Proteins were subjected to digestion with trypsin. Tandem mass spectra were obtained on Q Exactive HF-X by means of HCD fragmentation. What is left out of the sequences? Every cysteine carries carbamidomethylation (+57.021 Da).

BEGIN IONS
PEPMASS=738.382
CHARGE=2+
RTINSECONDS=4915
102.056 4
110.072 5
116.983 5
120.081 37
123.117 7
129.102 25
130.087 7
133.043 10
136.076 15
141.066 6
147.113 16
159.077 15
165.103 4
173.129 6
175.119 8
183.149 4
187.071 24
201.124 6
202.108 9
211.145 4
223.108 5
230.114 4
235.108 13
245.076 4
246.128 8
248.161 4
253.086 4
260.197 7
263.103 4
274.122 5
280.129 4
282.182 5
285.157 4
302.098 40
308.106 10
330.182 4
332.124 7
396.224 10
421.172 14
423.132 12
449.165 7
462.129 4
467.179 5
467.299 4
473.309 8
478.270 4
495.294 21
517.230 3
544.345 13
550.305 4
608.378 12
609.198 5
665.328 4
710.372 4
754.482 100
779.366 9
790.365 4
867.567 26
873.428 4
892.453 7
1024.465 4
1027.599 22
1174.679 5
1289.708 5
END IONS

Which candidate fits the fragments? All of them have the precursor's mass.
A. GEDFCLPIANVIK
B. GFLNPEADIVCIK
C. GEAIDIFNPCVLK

Option: A; peptide: GEDFCLPIANVIK. Per candidate, the matched b and y ions number 11 for A, 2 for B and 4 for C.

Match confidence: confident
Annotation: 754.482: y7 | 302.098: b3 | 120.081: immonium F | 867.567: y8 | 129.102: y1-H2O | 187.071: b2 | 1027.599: y9 | 495.294: internal-PIANV | 147.113: y1 | 159.077: a2 | 421.172: a4 | 544.345: y5 | 235.108: internal-DF-CO | 608.378: internal-PIANVI | 423.132: internal-DFC | 396.224: internal-PIAN | 308.106: internal-FC | 133.043: immonium C(cam) | 246.128: internal-CL-CO | 473.309: y4 | 449.165: b4 | 130.087: y1-NH3 | 260.197: y2 | 282.182: internal-PIA | 274.122: internal-CL | 609.198: b5 | 183.149: internal-LP-CO | 245.076: internal-ED | 263.103: internal-DF | 285.157: internal-ANV | 211.145: internal-LP | 102.056: immonium E